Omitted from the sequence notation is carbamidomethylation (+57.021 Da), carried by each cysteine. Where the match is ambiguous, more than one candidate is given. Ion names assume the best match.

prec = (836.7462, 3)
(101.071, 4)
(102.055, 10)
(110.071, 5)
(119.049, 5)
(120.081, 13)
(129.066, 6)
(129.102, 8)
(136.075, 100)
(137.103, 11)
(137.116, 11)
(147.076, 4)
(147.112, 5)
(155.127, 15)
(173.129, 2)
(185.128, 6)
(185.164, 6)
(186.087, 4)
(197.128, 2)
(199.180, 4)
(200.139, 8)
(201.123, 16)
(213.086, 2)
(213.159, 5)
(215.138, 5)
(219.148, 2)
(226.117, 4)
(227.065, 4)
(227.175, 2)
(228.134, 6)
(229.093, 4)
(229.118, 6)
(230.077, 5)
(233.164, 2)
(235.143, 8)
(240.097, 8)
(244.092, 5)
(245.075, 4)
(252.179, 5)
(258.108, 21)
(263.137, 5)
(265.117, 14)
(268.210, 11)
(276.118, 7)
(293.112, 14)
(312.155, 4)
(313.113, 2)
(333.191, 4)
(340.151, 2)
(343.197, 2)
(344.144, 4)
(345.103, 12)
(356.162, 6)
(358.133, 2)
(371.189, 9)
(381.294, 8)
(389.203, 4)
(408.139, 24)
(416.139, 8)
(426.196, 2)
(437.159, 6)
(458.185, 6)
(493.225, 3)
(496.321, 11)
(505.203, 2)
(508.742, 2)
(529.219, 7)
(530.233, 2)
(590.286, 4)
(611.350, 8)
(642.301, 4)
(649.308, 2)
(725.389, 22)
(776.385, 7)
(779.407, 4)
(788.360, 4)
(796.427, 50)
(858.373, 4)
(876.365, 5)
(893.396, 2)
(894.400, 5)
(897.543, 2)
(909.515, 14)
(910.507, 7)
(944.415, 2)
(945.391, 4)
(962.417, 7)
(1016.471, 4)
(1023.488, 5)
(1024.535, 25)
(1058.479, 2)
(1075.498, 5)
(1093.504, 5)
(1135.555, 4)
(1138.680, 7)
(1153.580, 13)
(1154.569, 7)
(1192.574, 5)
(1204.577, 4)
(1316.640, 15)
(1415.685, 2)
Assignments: y1 (155.127); y2 (268.210); y3 (381.294); y4 (496.321); y5 (611.350); y6 (725.389); y7 (796.427); y8 (909.515); y9 (1024.535); y10 (1153.580); y11 (1316.640); b3 (276.118); b4 (389.203); b8 (893.396); b10 (1093.504); b11 (1192.574); y1-H2O (137.116); y7-NH3 (779.407); y10-H2O (1135.555); b3-H2O (258.108); b4-H2O (371.189); b8-NH3 (876.365); b9-H2O (962.417); b10-H2O (1075.498); a2 (147.076); int SL-CO (173.129); int IA (185.128); int LV-CO (185.164); int AN (186.087); int TL-H2O (197.128); int LL-CO (199.180); int SL (201.123); int LV (213.159); int TL (215.138); int ED-H2O (227.065); int LL (227.175); int NN (229.093); int DI (229.118); int ND (230.077); int VY-CO (235.143); int NE (244.092); int ED (245.075); int VY (263.137); int YE-CO (265.117); int YE (293.112); int DDL (344.144); int NDD (345.103); int NNE (358.133); int YED (408.139); int ANDD (416.139); int NDDL (458.185); int FNNE (505.203); imm. E (102.055); imm. F (120.081); imm. Y (136.075)
Best match: SSTLFNNESLVYEDIANDDLLK(+8)
How sure: confident, 99%
Competing matches: none
Chemical formula: C103[13C]6H170N24[15N]2O41
Mass error: +0.4 ppm
Explained intensity: 75%
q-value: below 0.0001
Protein: ATPase family AAA domain-containing protein 5 (ATAD5, Q96QE3)
Measured neutral mass: 2507.217 Da

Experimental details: Sample origin: Homo sapiens. Sample details: strain: HEK293T; material: nuclear extract pull-down; extract: mononucleosome pull-down, in-gel digest; bait: H2AK119ub1 mononucleosome and unmodified H2A mononucleosome mixed. Protein digestion was performed with trypsin. Acquisition details: instrument Q Exactive, fragmentation HCD.